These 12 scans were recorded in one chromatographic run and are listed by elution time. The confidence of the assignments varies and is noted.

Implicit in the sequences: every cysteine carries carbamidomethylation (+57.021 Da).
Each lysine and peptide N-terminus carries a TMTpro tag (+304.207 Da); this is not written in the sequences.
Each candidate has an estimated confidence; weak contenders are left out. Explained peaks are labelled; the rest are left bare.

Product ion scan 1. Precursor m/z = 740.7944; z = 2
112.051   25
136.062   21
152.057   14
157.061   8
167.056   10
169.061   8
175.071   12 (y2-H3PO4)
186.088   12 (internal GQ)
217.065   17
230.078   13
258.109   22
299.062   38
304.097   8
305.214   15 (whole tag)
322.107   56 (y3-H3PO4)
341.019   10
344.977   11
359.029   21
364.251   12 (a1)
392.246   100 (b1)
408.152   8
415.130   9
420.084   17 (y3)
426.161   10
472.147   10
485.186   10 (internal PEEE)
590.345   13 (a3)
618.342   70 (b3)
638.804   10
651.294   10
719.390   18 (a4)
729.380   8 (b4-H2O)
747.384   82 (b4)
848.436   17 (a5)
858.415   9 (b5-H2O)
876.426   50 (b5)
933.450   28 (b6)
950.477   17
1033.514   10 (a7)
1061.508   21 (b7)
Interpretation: SPEEEGQM(ox)S(ph)S (0.65); SPEEEGQM(ox)SS(ph) (0.35)
From protein: Serine/arginine-rich splicing factor 8 (SRSF8, Q9BRL6); Position in protein: 273-282; Precursor neutral mass: 1479.574 Da

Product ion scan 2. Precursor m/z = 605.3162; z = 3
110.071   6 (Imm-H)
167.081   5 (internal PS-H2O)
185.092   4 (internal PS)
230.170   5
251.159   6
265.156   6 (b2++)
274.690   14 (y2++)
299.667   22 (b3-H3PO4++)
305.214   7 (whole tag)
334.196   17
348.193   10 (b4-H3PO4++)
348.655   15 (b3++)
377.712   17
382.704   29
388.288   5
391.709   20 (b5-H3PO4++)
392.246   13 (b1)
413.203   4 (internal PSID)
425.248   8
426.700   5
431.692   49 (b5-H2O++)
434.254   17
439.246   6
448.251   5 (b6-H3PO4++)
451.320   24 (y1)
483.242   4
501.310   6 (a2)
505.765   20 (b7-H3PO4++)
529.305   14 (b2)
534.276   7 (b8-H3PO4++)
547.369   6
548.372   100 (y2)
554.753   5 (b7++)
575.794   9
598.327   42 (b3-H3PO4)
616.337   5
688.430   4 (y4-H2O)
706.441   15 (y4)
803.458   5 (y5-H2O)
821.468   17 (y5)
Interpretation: SHS(ph)PSIDGTPK (0.98)
Elemental formula: C63[13C]14H127N16[15N]4O27P; Theoretical neutral mass: 1812.9268 Da; From protein: Poly(A) polymerase gamma (PAPOLG, Q9BWT3); Position in protein: 646-656; Precursor neutral mass: 1812.927 Da

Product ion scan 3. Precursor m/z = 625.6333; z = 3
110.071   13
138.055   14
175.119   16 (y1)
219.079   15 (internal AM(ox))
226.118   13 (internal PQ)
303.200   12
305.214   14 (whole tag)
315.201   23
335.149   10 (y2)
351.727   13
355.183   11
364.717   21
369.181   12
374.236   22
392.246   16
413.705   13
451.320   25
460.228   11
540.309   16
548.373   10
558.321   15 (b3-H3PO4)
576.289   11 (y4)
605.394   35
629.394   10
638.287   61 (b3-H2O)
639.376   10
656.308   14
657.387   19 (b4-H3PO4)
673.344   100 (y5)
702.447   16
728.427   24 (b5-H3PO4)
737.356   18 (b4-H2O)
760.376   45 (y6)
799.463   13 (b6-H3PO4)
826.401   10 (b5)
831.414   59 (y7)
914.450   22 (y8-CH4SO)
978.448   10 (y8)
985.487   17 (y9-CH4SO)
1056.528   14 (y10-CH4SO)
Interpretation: S(ph)PSVAAM(ox)ASPQLCR (0.90); SPS(ph)VAAM(ox)ASPQLCR (0.10)
Elemental formula: C68[13C]7H129N20[15N]2O27PS2; Theoretical neutral mass: 1873.8752 Da; From protein: Isoform 2 of 3-mercaptopyruvate sulfurtransferase (MPST, P25325-2); Position in protein: 15-28; Precursor neutral mass: 1873.878 Da

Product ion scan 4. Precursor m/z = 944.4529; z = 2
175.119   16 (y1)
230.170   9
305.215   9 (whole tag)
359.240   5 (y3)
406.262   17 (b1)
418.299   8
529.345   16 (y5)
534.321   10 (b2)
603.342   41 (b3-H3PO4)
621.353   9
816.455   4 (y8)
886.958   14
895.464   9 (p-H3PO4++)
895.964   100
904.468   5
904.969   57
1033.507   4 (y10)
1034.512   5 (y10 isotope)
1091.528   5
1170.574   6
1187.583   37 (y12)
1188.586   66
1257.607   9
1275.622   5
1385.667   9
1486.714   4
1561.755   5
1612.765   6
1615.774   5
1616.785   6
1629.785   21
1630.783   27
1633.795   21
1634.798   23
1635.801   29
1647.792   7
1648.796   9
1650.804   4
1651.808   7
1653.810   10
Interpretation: TQS(ph)PGGCSAEAVLAR (0.99)
Elemental formula: C68[13C]7H128N21[15N]2O29PS; Theoretical neutral mass: 1886.8882 Da; From protein: Protein HEXIM2 (HEXIM2, Q96MH2); Position in protein: 74-88; Precursor neutral mass: 1886.891 Da

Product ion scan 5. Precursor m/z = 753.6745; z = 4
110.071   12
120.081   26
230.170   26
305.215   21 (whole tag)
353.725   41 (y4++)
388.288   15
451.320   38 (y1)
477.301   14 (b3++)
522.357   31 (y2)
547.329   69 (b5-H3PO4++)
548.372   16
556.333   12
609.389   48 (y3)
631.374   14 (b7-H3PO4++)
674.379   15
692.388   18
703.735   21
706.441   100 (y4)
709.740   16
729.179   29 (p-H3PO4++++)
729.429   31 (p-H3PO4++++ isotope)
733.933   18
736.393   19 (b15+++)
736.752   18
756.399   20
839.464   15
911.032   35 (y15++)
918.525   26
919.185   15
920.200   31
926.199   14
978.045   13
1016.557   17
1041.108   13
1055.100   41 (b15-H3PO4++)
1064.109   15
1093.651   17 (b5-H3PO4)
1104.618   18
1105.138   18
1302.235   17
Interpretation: KSEAS(ph)PAPRPPASLEVPSAK (0.90)
Elemental formula: C112[13C]21H223N28[15N]6O41P; Theoretical neutral mass: 3010.6674 Da; From protein: Protein FAM193B (FAM193B, Q96PV7); Position in protein: 726-745; Precursor neutral mass: 3010.669 Da

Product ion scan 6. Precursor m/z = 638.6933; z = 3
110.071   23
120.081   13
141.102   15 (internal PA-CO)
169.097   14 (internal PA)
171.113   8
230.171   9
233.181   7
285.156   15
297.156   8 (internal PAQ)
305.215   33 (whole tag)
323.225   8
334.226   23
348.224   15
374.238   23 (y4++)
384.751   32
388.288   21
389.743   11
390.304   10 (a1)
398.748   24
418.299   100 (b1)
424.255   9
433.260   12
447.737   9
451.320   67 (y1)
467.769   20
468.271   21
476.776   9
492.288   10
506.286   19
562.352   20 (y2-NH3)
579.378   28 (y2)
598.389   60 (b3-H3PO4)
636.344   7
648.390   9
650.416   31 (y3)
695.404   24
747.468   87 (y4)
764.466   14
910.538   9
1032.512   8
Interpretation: LPT(ph)PTSSVPAQK (0.98)
Elemental formula: C70[13C]14H143N16[15N]4O27P; Theoretical neutral mass: 1913.0520 Da; From protein: WW domain-containing adapter protein with coiled-coil (WAC, Q9BTA9); Position in protein: 291-302; Precursor neutral mass: 1913.058 Da

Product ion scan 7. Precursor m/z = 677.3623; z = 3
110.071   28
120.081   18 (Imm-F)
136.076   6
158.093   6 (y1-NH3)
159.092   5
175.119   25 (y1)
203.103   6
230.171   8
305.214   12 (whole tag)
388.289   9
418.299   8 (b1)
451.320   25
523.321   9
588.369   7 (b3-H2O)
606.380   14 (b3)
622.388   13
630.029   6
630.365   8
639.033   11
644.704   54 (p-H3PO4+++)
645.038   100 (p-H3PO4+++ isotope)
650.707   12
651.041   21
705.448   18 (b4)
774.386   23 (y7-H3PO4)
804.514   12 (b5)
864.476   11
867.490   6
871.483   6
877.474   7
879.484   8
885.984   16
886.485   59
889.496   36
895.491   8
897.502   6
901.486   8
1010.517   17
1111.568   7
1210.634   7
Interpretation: LTSVVTPRPFGS(ph)QTR (0.50); LTSVVTPRPFGSQT(ph)R (0.40)
From protein: LIM domain only protein 7 (LMO7, Q8WWI1); Position in protein: 908-922; Precursor neutral mass: 2029.065 Da

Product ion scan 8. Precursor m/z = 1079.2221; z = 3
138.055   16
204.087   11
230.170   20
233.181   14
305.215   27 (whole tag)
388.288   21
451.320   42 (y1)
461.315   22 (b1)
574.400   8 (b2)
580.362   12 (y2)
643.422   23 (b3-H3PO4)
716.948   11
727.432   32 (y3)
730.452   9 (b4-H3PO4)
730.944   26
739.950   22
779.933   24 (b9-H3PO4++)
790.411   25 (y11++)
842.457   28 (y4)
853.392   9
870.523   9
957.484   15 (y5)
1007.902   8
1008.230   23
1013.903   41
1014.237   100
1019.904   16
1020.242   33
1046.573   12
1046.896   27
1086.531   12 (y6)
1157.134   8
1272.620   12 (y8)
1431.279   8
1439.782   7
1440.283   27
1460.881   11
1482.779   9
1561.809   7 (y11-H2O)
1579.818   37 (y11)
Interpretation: RLS(ph)SAS(ph)TGKPPLSVEDDFEK (0.30); RLSS(ph)AS(ph)TGKPPLSVEDDFEK (0.20); RLS(ph)SAST(ph)GKPPLSVEDDFEK (0.20); RLSS(ph)AST(ph)GKPPLSVEDDFEK (0.10)
Precursor neutral mass: 3234.644 Da

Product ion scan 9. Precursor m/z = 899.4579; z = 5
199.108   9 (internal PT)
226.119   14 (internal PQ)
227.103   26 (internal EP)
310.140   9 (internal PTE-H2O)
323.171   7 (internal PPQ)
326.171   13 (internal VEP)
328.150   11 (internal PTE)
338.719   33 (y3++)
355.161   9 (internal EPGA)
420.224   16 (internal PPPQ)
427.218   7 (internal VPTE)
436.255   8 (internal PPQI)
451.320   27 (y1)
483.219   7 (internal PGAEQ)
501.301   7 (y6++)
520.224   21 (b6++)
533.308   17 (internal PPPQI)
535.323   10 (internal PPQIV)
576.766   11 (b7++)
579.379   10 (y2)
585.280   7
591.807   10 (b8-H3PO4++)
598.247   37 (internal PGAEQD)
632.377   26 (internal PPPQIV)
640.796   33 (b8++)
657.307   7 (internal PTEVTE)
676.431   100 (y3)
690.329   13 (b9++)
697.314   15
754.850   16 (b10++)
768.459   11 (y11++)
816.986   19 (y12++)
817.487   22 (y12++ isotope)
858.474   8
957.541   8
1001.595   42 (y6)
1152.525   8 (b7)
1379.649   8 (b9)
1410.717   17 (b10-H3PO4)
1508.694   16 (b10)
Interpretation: SHS(ph)LDDLQVEPGAEQDVPTEVTEPPPQIVPEVPQK (0.70); S(ph)HSLDDLQVEPGAEQDVPTEVTEPPPQIVPEVPQK (0.15)
From protein: SAM and SH3 domain-containing protein 1 (SASH1, O94885); Position in protein: 837-871; Precursor neutral mass: 4492.253 Da

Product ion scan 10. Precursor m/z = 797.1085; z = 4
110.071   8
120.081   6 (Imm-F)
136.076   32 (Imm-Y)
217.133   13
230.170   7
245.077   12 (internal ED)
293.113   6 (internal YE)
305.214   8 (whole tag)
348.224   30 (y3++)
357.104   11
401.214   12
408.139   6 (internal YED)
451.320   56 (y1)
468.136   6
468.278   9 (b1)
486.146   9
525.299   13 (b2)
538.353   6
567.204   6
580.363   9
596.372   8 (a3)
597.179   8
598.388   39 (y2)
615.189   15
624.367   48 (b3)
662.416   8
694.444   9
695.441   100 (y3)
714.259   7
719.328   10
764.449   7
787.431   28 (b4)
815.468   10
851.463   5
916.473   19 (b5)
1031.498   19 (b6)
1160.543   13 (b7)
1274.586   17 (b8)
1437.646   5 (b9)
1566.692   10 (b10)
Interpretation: YGVYEDENYEVGS(ph)DDEEIPFK (0.90)
Elemental formula: C127[13C]14H204N25[15N]4O52P; Theoretical neutral mass: 3184.4299 Da; From protein: E3 ubiquitin-protein ligase RNF113A (RNF113A, O15541); Position in protein: 241-261; Precursor neutral mass: 3184.405 Da

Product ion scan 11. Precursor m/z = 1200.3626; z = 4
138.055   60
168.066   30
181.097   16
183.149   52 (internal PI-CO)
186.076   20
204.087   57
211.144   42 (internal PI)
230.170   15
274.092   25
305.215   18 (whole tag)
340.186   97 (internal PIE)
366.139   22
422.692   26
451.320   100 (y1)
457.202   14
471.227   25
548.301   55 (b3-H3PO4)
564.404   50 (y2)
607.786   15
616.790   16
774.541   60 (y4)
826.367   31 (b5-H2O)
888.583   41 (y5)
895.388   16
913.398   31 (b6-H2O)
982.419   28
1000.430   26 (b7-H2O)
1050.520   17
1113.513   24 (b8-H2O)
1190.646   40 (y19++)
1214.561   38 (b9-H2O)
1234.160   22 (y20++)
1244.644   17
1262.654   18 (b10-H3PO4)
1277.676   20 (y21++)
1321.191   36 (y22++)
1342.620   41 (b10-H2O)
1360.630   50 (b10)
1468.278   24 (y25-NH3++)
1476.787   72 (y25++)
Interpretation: SSS(ph)PTSSLTQPIEM(ox)PTLSSSPTEERPTVGPGQQDNPLLK (0.55); SS(ph)SPTSSLTQPIEM(ox)PTLSSSPTEERPTVGPGQQDNPLLK (0.15); S(ph)SSPTSSLTQPIEM(ox)PTLSSSPTEERPTVGPGQQDNPLLK (0.15)
From protein: Lysine-specific demethylase 3B (KDM3B, Q7LBC6); Position in protein: 725-763; Precursor neutral mass: 4797.421 Da

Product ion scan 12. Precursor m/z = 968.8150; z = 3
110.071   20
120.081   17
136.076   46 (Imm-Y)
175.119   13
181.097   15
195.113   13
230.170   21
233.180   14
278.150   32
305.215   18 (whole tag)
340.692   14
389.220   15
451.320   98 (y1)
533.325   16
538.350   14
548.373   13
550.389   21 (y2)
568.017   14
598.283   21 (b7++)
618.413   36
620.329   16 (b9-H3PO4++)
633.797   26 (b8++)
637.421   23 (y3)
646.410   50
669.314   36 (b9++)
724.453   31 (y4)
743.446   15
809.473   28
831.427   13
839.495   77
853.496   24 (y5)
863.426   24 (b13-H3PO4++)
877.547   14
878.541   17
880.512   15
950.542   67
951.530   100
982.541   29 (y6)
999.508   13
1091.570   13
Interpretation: RGSM(ox)S(ph)YLAAVEEEVEESSVK (0.60); RGS(ph)M(ox)SYLAAVEEEVEESSVK (0.35)
From protein: Nesprin-2 (SYNE2, Q8WXH0); Position in protein: 4106-4125; Precursor neutral mass: 2903.423 Da

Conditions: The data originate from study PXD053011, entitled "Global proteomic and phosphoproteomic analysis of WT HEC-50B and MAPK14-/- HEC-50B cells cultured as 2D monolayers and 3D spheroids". Source organism: Homo sapiens. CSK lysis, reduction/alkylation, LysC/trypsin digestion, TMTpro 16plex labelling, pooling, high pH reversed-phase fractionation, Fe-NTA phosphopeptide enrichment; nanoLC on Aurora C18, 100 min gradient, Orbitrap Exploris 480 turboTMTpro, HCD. Conditions of this sample: strain: HEC-50B; material: cells; time: 12 days culture; extract: phosphopeptides (Fe-NTA enrichment); mixed conditions: wild type and MAPK14 knockout, 2D monolayer and 3D spheroid; fraction: 1. Digestion of the proteins employed trypsin. Setup: Orbitrap Exploris 480, HCD.